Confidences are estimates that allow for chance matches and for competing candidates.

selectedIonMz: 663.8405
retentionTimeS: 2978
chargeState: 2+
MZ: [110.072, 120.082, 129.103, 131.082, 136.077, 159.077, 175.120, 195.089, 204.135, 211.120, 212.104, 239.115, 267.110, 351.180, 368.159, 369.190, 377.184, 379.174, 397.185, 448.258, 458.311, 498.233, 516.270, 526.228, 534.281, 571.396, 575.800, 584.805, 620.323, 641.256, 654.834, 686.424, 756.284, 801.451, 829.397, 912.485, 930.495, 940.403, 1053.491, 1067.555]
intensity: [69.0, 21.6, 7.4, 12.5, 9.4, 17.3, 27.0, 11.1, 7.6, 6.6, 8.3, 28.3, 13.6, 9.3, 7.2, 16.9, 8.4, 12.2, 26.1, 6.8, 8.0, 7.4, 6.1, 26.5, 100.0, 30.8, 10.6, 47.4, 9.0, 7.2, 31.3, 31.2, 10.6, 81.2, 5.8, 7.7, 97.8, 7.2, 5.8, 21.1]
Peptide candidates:
1) SATHEN[Deamidated]DIALVR, very strong, 99%
PTMs: deamidation on N6; Precursor error: +6.7 ppm; Cleavages seen: 11 of 11; Source protein: Transmembrane protease serine 11D (TMPRSS11D, O60235); Precursor neutral mass: 1325.666 Da; Order taken from the database: none
Annotation:
  534.281 y9 2+
  930.495 y8
  801.451 y7
  110.072 immonium H
  584.805 y10 2+
  654.834 prec-H2O 2+
  686.424 y6
  571.396 y5
  239.115 int TH
  175.120 y1
  526.228 b5
  397.185 b4
  1067.555 y9
  159.077 b2
  369.190 a4
  267.110 int HE
  131.082 a2
  379.174 b4-H2O
  756.284 b7
  575.800 y10-H2O 2+
  620.323 y11 2+
  458.311 y4
  912.485 y8-H2O
  498.233 a5
  940.403 b9
  641.256 b6
  368.159 int THE
  211.120 int TH-CO
  1053.491 b10

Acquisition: Sample species: Homo sapiens. Experimental condition: material: saliva; clinical group: healthy; fraction: 1. Digestion protease: trypsin. The peptide ions were fragmented by HCD.